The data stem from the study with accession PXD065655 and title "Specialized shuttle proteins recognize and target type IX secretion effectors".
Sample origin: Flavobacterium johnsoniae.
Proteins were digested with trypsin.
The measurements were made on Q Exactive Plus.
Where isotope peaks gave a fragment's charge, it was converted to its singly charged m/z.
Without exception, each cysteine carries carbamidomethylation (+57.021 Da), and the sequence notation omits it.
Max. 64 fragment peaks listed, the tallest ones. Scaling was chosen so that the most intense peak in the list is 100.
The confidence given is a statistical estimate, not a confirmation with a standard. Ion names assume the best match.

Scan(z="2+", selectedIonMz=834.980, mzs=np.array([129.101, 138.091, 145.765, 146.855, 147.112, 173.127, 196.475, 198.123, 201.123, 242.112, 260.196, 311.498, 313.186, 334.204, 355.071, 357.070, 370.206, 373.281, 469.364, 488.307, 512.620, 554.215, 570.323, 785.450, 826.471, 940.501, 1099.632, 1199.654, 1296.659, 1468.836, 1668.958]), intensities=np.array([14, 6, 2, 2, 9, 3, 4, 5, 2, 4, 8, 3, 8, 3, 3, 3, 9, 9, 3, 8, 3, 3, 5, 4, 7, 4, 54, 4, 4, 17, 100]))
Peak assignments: 1668.958 is precursor, 1099.632 is y(10), 1468.836 is y(14), 129.101 is y(1)-H2O, 373.281 is y(3), 147.112 is y(1), 370.206 is GPSK internal, 313.186 is PSK internal, 260.196 is y(2), 488.307 is y(4), 826.471 is precursor-NH3++, 570.323 is b(6), 785.450 is y(15)++, 940.501 is b(10), 242.112 is GPS internal, 173.127 is a(2), 201.123 is b(2)
Candidate peptides:
#1 VTGPSKPSSVIQN(deam)IIK, 99%
Modified residues: deamidation on N13 | Formula: C74H129N19O24 | Calculated monoisotopic mass: 1667.9458 Da | Bonds covered: 8 of 15 | Taxon: Flavobacterium johnsoniae | Observed mass: 1667.945 Da | Residues the ladder does not order: G3-K6, P7-V10, I11-Q12